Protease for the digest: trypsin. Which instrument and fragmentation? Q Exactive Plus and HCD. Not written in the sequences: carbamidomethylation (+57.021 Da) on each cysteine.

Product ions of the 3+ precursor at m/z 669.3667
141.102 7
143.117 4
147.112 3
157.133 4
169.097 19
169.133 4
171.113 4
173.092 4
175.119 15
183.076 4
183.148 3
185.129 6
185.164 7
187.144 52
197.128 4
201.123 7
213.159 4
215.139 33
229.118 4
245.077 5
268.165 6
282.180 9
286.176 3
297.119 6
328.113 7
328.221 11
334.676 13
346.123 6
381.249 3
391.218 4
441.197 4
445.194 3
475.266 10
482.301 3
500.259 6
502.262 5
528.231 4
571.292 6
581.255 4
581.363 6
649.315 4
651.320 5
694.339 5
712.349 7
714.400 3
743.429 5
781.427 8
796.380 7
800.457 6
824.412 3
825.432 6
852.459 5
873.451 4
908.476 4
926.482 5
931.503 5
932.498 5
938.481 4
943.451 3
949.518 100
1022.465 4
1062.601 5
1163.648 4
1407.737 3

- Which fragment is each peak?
  175.119 = y1, 500.259 = y4, 571.292 = y5, 334.676 = y6++, 781.427 = y7, 391.218 = y7++, 852.459 = y8, 949.518 = y9, 475.266 = y9++, 1062.601 = y10, 1163.648 = y11, 215.139 = b2, 328.221 = b3, 714.400 = b7, 651.320 = y6-NH3, 931.503 = y9-H2O, 932.498 = y9-NH3, 197.128 = b2-H2O, 381.249 = b4-H2O, 581.363 = b6-H2O, 825.432 = b8-H2O, 926.482 = b9-H2O, 187.144 = a2, 141.102 = internal PA-CO, 157.133 = internal LA-CO, 169.097 = internal PA, 173.092 = internal AT, 185.129 = internal LA, 201.123 = internal TV, 245.077 = internal DE, 268.165 = internal LAT-H2O, 282.180 = internal IPA, 286.176 = internal LAT, 328.113 = internal DET-H2O, 346.123 = internal DET, 445.194 = internal TVDE

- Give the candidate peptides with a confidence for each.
  TLLATVDETIPALPASTHR
ID confidence: very strong, 99%

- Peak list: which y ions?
  y1, y4, y5, y6, y7, y8, y9, y10 and y11.